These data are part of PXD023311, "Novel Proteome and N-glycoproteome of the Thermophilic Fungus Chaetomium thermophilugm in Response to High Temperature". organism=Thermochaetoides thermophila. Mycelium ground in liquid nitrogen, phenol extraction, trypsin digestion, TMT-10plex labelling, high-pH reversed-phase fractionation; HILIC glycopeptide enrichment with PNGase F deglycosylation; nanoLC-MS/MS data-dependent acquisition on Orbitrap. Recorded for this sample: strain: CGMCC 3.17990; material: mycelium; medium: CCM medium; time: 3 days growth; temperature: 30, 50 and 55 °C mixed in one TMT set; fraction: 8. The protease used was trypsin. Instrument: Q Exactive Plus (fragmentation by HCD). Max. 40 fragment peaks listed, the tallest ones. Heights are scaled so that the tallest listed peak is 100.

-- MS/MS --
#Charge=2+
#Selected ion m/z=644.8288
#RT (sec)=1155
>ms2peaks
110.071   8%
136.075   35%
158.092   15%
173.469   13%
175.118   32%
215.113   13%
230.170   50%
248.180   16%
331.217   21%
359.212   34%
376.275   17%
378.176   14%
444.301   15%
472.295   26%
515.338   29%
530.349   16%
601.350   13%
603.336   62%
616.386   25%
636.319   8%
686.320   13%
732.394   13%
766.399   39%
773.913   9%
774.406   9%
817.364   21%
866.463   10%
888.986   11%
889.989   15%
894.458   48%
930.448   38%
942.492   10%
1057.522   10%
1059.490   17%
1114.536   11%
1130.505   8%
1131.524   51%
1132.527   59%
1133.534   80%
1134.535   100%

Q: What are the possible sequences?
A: (+229.16)-ELMYQYGR
Certainty: 99%

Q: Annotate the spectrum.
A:
ion	m/z
y1	175.118
y5	686.320
y6	817.364
y7	930.448
b1	359.212
b2	472.295
b3	603.336
b4	766.399
b5	894.458
b6	1057.522
b7	1114.536
y1-NH3	158.092
y2-NH3	215.113
y3-NH3	378.176
a1	331.217
a2	444.301
a5	866.463
precursor-NH3^2+	636.319
immonium Y	136.075
cleaved tag	230.170

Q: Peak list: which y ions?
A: y1, y5, y6 and y7.

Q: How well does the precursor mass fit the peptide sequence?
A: From the calculated m/z, 644.8315, an error of -4.2 ppm follows.

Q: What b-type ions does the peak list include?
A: b1, b2, b3, b4, b5, b6 and b7.

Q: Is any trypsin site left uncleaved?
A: No missed sites.